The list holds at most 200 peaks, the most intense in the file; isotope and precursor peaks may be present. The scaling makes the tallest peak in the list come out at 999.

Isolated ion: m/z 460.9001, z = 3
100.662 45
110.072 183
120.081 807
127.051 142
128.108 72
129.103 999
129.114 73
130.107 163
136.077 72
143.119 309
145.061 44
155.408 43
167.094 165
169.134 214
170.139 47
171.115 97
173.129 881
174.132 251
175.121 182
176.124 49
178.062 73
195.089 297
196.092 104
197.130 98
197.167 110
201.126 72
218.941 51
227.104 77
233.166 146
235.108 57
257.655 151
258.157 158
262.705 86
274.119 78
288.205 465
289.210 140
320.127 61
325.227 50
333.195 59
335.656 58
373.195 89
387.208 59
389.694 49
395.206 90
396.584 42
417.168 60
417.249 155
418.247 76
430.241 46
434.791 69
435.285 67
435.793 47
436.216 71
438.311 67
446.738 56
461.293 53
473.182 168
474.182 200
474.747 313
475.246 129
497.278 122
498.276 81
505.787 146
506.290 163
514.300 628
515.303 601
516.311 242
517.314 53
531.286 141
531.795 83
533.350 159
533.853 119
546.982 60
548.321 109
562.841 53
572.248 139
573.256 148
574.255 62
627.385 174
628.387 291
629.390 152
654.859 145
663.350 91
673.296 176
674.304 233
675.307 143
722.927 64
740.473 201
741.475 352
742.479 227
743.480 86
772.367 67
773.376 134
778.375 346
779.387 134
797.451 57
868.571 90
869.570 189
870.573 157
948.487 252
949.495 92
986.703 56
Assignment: GDFLGLDDSKWK (99%)
Modified residues: none | Precursor mass error: +4.6 ppm | Intensity explained: 23% | Protein: Adenylyl-sulfate reductase subunit alpha (aprA, A0A4P6HRV0) | Location: 626-637 | Observed mass: 1379.678 Da | Order not shown by the fragments: G1-F3, G5-L6, S9-K10, W11-K12
Peak assignments: 120.081 imm. F, 129.103 y1-H2O, 130.107 y1-H2O iso1, 145.061 a2, 320.127 b3, 333.195 y2, 389.694 y6^2+, 474.747 y8^2+, 475.246 y8^2+ iso1, 531.286 y9^2+, 548.321 y4, 663.350 y5, 778.375 y6, 948.487 y8, 949.495 y8 iso1
Looks chimeric with: SLGHYDVPVKLLPELR/4 at m/z 459.77, with 175.121 y1, 201.126 b2, 288.205 y2, 395.206 b4, 417.249 y3, 514.300 y4, 627.385 y5, 673.296 b6, 740.473 y6, 772.367 b7, 868.571 y7

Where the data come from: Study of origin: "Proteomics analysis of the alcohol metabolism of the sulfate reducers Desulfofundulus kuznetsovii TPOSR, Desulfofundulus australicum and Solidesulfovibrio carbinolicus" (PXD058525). Sample details: material: cells; genotype: wild type; treatment: electron donor: ethanol; dose: 20 mM; medium: sulfate basal medium with cobalt and vitamin B12; time: mid-exponential phase. Digestion of the proteins employed trypsin. These are HCD spectra acquired on Orbitrap Exploris 480.